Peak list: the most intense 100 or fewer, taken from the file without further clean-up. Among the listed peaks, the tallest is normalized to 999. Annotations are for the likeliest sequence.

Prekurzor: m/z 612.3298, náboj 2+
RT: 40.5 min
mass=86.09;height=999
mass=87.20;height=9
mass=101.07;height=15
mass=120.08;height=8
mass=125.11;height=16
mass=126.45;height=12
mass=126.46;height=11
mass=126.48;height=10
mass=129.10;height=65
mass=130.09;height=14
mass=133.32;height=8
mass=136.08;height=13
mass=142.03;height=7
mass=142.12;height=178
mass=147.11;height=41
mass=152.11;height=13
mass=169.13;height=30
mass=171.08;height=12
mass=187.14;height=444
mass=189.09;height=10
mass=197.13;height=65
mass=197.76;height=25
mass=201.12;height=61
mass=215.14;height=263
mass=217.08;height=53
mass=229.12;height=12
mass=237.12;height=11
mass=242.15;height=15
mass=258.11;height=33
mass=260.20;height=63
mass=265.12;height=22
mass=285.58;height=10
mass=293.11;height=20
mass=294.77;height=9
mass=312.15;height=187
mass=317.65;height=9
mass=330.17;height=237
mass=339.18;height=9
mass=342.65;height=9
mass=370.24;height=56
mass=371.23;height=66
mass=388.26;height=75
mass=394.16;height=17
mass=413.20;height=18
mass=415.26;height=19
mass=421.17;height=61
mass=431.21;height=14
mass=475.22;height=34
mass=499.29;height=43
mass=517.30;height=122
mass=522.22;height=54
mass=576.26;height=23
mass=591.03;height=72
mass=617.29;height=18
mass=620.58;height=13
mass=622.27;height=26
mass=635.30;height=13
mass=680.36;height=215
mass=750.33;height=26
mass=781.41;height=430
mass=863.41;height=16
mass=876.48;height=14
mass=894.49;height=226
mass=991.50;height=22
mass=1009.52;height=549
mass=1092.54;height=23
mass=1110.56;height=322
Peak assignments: y(1) = 147.11, y(2) = 260.20, y(3) = 388.26, y(4) = 517.30, y(5) = 680.36, y(6) = 781.41, y(7) = 894.49, y(8) = 1009.52, y(9) = 1110.56, b(2) = 215.14, b(3) = 330.17, y(1)-H2O = 129.10, y(1)-NH3 = 130.09, y(3)-H2O = 370.24, y(3)-NH3 = 371.23, y(4)-H2O = 499.29, y(7)-H2O = 876.48, y(8)-H2O = 991.50, b(2)-H2O = 197.13, b(3)-H2O = 312.15, a(2) = 187.14, internal TD-CO = 189.09, internal DL-CO = 201.12, internal TD = 217.08, internal DL = 229.12, internal TY-CO = 237.12, internal QL = 242.15, internal EQ = 258.11, internal TY = 265.12, internal YE = 293.11, internal TYE = 394.16, internal YEQ = 421.17, internal TYEQ = 522.22, imm(L/I) = 86.09, imm(Q) = 101.07, imm(Y) = 136.08
Putative peptide: ITDLTYEQLK
Conf.: 99%
Calculated mass: 1222.6445 Da
Intensity explained: 88%
Cleavages seen: 9 of 9
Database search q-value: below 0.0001
Protein: Presequence protease, mitochondrial (SMACR_03968, A0A8S9A362)
Position in protein: 230-239
Species: Sordaria macrospora
Precursor neutral mass: 1222.645 Da
Stretches of unproven order: none

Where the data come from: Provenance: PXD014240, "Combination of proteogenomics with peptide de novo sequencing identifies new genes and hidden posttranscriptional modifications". The biological source of the sample is Sordaria macrospora. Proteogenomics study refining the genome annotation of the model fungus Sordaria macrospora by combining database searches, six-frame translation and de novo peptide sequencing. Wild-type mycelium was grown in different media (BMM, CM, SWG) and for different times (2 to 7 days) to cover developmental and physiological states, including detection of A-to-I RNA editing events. The sample: strain: R19027 (wild type); genotype: wild type; genome: PRJNA391581; material: mycelium; time: 7 days; medium: BMM liquid medium; method: trypsin digestion, pH 8. Peptides were produced with trypsin as the protease.